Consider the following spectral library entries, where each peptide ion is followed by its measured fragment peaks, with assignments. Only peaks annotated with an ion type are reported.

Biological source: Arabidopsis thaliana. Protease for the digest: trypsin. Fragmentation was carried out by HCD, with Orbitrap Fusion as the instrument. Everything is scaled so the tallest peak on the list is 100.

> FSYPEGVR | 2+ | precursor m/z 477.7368
* 120.080 56 <F immonium>
* 136.075 87 <Y immonium>
* 158.092 2 <y1-NH3>
* 175.119 7 <y1>
* 199.108 2 <PE-CO internal>
* 207.113 21 <a2>
* 217.097 6 <b2-H2O>
* 227.103 3 <PE internal>
* 235.107 12 <b2>
* 279.156 28 <y5^2>
* 284.125 2 <PEG internal>
* 314.182 2 <y3-NH3>
* 331.209 17 <y3>
* 352.171 2 <y6-NH3^2>
* 360.688 6 <y6^2>
* 380.161 3 <b3-H2O>
* 383.193 3 <PEGV internal>
* 442.241 1 <y4-H2O>
* 443.224 1 <y4-NH3>
* 460.251 11 <y4>
* 539.294 3 <y5-H2O>
* 540.278 8 <y5-NH3>
* 557.304 100 <y5>
* 703.343 1 <y6-NH3>
* 720.367 26 <y6>
* 789.390 2 <y7-H2O>
* 807.398 24 <y7>
Estimated probability: 0.99

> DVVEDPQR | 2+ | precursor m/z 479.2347
* 88.039 4 <a1>
* 175.119 12 <y1>
* 187.108 100 <a2>
* 201.123 8 <VE-CO internal>
* 215.103 37 <b2>
* 229.119 8 <VE internal>
* 314.176 5 <b3>
* 383.205 5 <y3-NH3>
* 400.231 95 <y3>
* 498.227 5 <y4-NH3>
* 515.259 22 <y4>
* 644.303 34 <y5>
* 743.368 43 <y6>
Estimated probability: 0.99

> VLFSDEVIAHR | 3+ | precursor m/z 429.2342
* 120.080 100 <F immonium>
* 175.119 42 <y1>
* 185.165 49 <a2>
* 312.177 26 <y2>
* 332.111 21 <SDE internal>
* 383.215 49 <y3>
* 496.301 85 <y4>
* 595.365 36 <y5>
* 839.431 33 <y7>
* 926.471 58 <y8>
Estimated probability: 0.99